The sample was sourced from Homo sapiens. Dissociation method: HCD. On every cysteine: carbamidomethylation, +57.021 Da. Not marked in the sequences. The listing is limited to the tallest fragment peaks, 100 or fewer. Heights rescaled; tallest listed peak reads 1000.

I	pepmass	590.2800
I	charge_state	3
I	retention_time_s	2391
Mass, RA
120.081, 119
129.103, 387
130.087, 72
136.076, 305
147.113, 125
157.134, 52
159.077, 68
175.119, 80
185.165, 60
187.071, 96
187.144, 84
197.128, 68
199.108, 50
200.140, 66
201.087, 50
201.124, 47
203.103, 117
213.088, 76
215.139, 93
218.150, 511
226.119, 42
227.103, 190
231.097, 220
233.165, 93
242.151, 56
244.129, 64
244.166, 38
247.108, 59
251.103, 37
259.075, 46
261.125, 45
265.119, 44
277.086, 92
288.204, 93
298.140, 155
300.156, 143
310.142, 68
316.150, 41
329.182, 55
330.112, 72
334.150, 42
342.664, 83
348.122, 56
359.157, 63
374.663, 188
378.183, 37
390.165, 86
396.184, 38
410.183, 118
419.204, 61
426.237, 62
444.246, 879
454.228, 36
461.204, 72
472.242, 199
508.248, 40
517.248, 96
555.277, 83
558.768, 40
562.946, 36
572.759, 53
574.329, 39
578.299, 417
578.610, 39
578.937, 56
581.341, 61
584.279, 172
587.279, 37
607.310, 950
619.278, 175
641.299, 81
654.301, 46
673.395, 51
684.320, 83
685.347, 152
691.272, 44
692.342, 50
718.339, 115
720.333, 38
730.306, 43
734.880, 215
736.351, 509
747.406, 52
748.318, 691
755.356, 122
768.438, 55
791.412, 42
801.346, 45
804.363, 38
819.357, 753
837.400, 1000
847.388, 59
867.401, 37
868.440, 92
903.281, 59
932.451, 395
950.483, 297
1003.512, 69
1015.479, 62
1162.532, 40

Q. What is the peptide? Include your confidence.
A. KDDLM(+15.99)EALTEYPEAK
Certainty: very high

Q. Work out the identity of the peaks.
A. y7 837.400, y5 607.310, y4 444.246, b7 819.357, b6 748.318, y2 218.150, y6 736.351, y1-H2O 129.103, Y immonium 136.076, y8 950.483, internal TE 231.097, b4 472.242, b2-NH3 227.103, b6++ 374.663, b5 619.278, precursor-H2O+++ 584.279, internal PEA 298.140, y1 147.113, b7-CH4SO 755.356, b7++ 410.183, internal TE-CO 203.103, y6-H2O 718.339, b9++ 517.248, internal LT 215.139, internal M(+15.99)E 277.086, b8-CH4SO 868.440, internal EYP 390.165, internal LT-CO 187.144, b5-CH4SO 555.277, b6-CH4SO 684.320, internal TE-H2O 213.088, internal M(+15.99)EA-H2O 330.112, y1-NH3 130.087, internal LM(+15.99)EA 461.204, y9-H2O 1003.512, b5++ 310.142, internal LT-H2O 197.128, y2-H2O 200.140, b2 244.129, b3 359.157, y4-H2O 426.237, b9-H2O 1015.479, y7++ 419.204, internal M(+15.99)EA 348.122, y3-H2O 329.182, b10-H2O++ 572.759, internal EA 201.087, y2-NH3 201.124, b11-H2O++ 654.301, internal M(+15.99)E-H2O 259.075, b7-H2O 801.346, internal LM(+15.99) 261.125, b6-H2O 730.306, b2-H2O 226.119, b10 1162.532, b9-H2O++ 508.248, b4-H2O 454.228